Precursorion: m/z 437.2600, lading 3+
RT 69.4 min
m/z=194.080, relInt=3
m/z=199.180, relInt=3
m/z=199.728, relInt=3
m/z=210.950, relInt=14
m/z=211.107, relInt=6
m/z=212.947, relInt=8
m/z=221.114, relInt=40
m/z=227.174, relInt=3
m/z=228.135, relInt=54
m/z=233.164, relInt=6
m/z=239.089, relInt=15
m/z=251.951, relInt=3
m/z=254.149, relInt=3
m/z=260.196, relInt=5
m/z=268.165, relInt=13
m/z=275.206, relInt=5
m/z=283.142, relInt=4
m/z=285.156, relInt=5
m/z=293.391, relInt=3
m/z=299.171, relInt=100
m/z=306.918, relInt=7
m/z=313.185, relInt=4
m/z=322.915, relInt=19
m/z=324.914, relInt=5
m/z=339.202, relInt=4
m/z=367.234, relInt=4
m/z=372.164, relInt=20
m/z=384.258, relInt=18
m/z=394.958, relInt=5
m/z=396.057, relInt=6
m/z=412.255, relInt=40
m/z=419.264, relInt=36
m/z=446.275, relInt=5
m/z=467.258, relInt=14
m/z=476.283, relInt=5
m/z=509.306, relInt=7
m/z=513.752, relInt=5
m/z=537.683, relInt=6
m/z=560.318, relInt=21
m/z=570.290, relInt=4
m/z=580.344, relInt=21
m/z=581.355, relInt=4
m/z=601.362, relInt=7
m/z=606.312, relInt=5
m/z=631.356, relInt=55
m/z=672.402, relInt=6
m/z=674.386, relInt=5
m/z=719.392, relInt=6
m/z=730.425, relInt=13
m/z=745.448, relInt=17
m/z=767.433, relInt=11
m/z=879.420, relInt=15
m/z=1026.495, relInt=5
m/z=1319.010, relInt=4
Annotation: y2 +IK at 260.20 | y3 +W at 446.28 | y4 +N at 560.32 | y5 +A at 631.36 | y6 +V at 730.43 | b2 +VQ at 228.14 | b3 +A at 299.17 | b4 +I at 412.26 | b5 +P at 509.31 | b6 +A at 580.34 | b2-NH3 at 211.11 | a4 at 384.26 | int. PAV at 268.17 | int. VAN at 285.16 | int. QAI at 313.19 | int. PAVA at 339.20 | int. ANW at 372.16
Possible peptides:
#1 VQAIPAVANWIK (0.99)
Chemical formula: C62H100N16O15; Error: +2.1 ppm; Source protein: Hematopoietic prostaglandin D synthase (HPGDS, O60760); Location: 181-192; Organism: Homo sapiens; Measured neutral mass: 1308.758 Da; Order not fixed by the main ion series: V1-Q2, I11-K12

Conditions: Organism(s): Homo sapiens. The study asks which proteins released by acute myeloid leukemia blasts, as soluble secretome or in extracellular vesicles such as exosomes, might mediate apoptosis resistance in the bone marrow microenvironment. This part holds Q Exactive runs of AML exosome preparations. Digestion of the proteins employed trypsin. Fragmentation type: HCD.